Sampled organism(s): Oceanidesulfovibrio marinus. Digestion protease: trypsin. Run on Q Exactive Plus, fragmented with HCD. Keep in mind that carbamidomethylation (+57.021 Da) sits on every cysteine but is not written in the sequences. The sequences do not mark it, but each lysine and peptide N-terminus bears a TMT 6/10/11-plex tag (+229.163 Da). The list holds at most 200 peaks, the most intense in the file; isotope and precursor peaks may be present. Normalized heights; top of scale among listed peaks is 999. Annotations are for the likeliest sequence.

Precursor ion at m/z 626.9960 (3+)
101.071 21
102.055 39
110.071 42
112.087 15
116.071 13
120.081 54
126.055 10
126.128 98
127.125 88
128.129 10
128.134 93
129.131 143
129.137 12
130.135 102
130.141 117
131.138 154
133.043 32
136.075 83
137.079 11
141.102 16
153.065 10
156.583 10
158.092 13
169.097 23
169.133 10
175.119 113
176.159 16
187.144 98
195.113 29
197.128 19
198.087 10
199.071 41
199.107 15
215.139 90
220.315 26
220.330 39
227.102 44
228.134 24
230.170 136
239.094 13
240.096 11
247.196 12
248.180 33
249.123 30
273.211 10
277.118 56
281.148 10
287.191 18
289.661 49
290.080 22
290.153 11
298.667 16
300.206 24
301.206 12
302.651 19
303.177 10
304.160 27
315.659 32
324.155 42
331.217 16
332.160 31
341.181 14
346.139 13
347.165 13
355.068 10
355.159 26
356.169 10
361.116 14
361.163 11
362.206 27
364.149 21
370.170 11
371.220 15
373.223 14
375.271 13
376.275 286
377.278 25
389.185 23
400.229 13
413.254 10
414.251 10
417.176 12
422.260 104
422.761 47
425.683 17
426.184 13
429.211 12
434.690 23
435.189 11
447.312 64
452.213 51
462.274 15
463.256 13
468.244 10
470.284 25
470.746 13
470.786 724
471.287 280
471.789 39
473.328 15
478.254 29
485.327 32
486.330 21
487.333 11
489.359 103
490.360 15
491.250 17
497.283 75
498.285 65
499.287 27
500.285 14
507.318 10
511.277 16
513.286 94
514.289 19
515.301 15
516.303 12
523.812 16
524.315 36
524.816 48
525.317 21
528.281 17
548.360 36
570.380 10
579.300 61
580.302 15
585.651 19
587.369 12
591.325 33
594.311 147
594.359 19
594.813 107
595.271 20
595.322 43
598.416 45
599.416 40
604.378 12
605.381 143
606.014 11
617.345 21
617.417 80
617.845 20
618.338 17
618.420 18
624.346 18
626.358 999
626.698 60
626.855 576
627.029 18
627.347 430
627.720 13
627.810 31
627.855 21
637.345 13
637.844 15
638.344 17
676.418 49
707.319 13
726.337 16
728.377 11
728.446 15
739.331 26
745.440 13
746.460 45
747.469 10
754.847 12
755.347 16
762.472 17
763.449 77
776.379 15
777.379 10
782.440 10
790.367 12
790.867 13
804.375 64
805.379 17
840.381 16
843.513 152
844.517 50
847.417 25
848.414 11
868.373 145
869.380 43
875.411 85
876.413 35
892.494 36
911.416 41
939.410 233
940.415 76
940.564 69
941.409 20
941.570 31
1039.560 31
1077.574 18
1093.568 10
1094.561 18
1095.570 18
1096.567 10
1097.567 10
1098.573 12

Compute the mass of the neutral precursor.
1877.966 Da, where the mass equals 3 times (m/z − 1.00728).

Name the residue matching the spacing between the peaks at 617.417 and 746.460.
The interval measures 129.043 and matches glutamate (E), residue mass 129.043.

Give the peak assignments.
- 101.071: Q immonium
- 102.055: E immonium
- 126.128: reporter ion
- 127.125: reporter ion
- 128.129: reporter ion
- 128.134: reporter ion
- 129.131: reporter ion
- 129.137: reporter ion
- 130.135: reporter ion
- 130.141: reporter ion
- 131.138: reporter ion
- 133.043: C(cam) immonium
- 230.170: whole tag
- 324.155: PPE internal
- 331.217: b1
- 355.159: PEQ internal
- 361.116: CEA internal
- 376.275: y1
- 377.278: y1 isotope
- 413.254: y5-18^2
- 414.251: b2-64
- 422.260: y5^2
- 422.761: y5^2 isotope
- 452.213: PPEQ internal
- 462.274: y6-17^2
- 468.244: PEQI internal
- 470.786: y6^2
- 471.287: y6^2 isotope
- 471.789: y6^2 2nd isotope
- 478.254: b2
- 489.359: y2
- 490.360: y2 isotope
- 515.301: b3-64
- 579.300: b3
- 580.302: b3 isotope
- 617.417: y3
- 618.420: y3 isotope
- 728.446: y4-18
- 739.331: b4
- 746.460: y4
- 747.469: y4 isotope
- 804.375: b5-64
- 805.379: b5-64 isotope
- 840.381: a5
- 843.513: y5
- 844.517: y5 isotope
- 868.373: b5
- 869.380: b5 isotope
- 875.411: b6-64
- 876.413: b6-64 isotope
- 911.416: a6
- 939.410: b6
- 940.415: b6 isotope
- 940.564: y6
- 941.570: y6 isotope

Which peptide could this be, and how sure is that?
TM[+15.9949]TCEAPPEQIK
Conf.: firm
Runners-up: nothing close

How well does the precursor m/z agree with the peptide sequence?
Theoretical m/z 626.9950; mass error +1.5 ppm.

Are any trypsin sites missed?
Missed cleavages: none.

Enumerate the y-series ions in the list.
y1, y2, y3, y4, y5 and y6.

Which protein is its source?
DUF1634 domain-containing protein (E8L03_19750, A0ABX6NK10), residues 7 to 18.